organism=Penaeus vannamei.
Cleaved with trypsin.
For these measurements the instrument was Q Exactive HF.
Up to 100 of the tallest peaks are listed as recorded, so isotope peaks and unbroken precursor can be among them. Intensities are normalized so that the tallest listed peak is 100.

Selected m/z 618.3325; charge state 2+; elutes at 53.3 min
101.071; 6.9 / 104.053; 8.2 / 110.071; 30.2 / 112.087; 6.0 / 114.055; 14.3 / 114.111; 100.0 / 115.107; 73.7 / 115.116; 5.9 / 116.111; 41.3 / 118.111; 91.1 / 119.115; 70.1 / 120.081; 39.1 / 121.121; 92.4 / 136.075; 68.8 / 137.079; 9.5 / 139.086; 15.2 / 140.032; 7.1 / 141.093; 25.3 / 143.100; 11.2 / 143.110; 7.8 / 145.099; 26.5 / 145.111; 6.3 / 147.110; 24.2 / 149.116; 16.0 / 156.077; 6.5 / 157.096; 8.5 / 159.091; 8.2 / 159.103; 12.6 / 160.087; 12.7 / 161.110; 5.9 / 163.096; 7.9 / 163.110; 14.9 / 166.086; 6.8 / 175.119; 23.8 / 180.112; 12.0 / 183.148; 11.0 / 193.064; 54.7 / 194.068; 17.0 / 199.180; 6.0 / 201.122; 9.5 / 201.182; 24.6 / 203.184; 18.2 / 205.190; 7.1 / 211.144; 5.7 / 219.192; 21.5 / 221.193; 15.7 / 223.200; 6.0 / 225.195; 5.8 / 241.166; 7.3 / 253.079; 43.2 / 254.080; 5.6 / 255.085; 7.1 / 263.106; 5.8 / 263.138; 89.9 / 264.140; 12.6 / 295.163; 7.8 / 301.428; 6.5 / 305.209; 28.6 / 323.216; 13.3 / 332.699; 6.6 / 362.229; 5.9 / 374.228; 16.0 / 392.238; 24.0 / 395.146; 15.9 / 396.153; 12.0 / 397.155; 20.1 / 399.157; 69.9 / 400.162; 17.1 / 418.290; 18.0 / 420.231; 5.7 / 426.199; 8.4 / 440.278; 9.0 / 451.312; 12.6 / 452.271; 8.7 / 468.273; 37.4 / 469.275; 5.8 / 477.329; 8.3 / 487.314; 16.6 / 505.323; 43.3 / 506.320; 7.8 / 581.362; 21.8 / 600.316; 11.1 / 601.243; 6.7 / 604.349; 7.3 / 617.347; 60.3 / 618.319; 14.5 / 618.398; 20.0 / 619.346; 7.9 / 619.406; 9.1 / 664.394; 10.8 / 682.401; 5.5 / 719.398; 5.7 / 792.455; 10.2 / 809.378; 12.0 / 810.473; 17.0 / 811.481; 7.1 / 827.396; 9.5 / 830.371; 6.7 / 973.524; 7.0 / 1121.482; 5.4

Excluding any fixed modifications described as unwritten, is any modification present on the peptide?
Yes, it bears an iTRAQ 8-plex tag on the N-terminus.

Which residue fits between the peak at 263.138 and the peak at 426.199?
The gap amounts to 163.061; the matching residue is tyrosine (Y) at residue mass 163.063.

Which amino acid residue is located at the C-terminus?
Phenylalanine, written F.

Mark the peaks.
y1 (166.086) | y2 (263.138) | y3 (426.199) | b1 (468.273) | b2 (581.362) | b3 (682.401) | b4 (810.473) | b5 (973.524) | b3-H2O (664.394) | b4-H2O (792.455) | a1 (440.278) | imm Q (101.071) | imm Y (136.075) | intact tag (305.209) | tag reporter (114.111) | tag reporter (115.107) | tag reporter (115.116) | tag reporter (116.111) | tag reporter (118.111) | tag reporter (119.115) | tag reporter (121.121) | imm Y iso1 (137.079) | y2 iso1 (264.140) | b1 iso1 (469.275) | b4 iso1 (811.481)

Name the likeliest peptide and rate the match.
[iTRAQ8plex]-YLTQYPF
Confidence in the match: very strong

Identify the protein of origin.
VWFA domain-containing protein (C7M84_015310, A0A423SR26), residues 673 to 679.

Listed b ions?
b1, b2, b3, b4 and b5.

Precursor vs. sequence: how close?
By calculation the m/z is 618.3343, which means an error of -2.9 ppm.